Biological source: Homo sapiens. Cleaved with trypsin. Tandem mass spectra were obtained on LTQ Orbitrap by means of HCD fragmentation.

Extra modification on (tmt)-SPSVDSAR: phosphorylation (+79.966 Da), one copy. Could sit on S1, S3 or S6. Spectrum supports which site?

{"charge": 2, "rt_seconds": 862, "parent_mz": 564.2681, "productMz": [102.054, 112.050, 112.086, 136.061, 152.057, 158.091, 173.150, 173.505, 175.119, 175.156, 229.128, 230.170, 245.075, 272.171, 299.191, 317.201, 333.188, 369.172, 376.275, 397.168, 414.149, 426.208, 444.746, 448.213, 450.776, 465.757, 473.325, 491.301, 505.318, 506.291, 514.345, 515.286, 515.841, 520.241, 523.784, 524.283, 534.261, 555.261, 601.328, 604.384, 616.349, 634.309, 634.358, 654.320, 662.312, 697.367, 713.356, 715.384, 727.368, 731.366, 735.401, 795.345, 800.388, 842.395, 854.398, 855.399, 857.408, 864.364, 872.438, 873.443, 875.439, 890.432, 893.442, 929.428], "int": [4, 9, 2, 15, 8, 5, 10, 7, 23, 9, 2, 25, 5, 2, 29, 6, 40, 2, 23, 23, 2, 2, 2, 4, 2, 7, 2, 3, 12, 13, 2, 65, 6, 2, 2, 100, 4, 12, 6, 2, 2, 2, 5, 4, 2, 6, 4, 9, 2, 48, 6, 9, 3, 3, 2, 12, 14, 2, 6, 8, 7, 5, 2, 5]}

Supporting ion data: y6 at 634.309 and y7 at 731.366. Fit: S1, not S3. The assignment to S1 agrees with y3 at 333.188, y7 at 731.366 and b5 at 795.345, while the assignment to S6 does not. The modification is on S1: (tmt)-S(ph)PSVDSAR.

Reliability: near certain
Peak identities:
112.086: immonium R-NH3
158.091: y1-NH3
175.119: y1
229.128: y2-NH3
230.170: tag ion
333.188: y3
369.172: a1
397.168: b1
448.213: y4
555.261: precursor-H2O^2+
634.309: y6
662.312: b4-H2O
697.367: b5-H3PO4
713.356: y7-H2O
731.366: y7
795.345: b5
864.364: b6-H2O